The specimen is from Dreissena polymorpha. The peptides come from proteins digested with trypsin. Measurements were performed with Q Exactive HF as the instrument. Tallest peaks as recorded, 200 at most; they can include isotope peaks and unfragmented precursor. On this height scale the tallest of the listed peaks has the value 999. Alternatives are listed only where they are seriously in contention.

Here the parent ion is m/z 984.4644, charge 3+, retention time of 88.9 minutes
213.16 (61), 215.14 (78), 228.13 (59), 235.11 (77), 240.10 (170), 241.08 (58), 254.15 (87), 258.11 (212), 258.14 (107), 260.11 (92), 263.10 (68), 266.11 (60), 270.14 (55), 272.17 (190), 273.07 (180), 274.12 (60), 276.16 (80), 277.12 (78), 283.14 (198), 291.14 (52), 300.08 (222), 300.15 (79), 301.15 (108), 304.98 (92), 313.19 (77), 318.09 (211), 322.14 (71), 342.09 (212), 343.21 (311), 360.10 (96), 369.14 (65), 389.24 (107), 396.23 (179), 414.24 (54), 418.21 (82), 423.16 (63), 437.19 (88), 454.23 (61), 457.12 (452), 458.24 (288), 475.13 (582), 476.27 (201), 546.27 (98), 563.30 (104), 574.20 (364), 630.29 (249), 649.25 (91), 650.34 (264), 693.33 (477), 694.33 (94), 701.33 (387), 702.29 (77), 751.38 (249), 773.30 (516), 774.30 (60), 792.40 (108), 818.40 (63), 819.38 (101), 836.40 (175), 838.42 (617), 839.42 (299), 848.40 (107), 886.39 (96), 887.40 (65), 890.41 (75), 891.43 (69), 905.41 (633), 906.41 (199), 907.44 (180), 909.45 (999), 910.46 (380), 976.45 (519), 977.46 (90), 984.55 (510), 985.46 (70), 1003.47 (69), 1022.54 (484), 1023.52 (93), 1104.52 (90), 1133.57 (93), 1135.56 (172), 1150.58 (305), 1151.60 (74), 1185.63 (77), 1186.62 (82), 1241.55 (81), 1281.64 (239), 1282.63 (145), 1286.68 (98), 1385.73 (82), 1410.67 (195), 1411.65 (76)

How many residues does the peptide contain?
It has 25 residues.

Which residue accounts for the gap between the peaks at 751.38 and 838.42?
The spacing of 87.04 matches serine (S), whose residue mass is 87.03.

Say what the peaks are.
y2 = 276.16 | y3 = 389.24 | y4 = 476.27 | y5 = 563.30 | y6 = 650.34 | y7 = 751.38 | y8 = 838.42 | y9 = 909.45 | y10 = 1022.54 | y11 = 1150.58 | y24(2+) = 1411.65 | b2 = 301.15 | b3 = 414.24 | b6 = 836.40 | b7 = 907.44 | b7(2+) = 454.23 | b9 = 1135.56 | b10 = 1282.63 | y2-H2O = 258.14 | y5-NH3 = 546.27 | y9-H2O = 891.43 | y11-NH3 = 1133.57 | b2-H2O = 283.14 | b3-H2O = 396.23 | b6-H2O = 818.40 | b6-NH3 = 819.38 | b7-NH3 = 890.41 | int(ALD) = 300.15 | int(QIA) = 313.19 | y8 isotope = 839.42 | y9 isotope = 910.46

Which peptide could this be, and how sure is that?
EK[+43.0058]LC[+57.0215]YVALDFDQEM[+15.9949]QIASTSSSLEK
Assignment confidence: 85%
Other contenders: -

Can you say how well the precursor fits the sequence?
The calculated m/z is 984.4598, so the error is +4.7 ppm.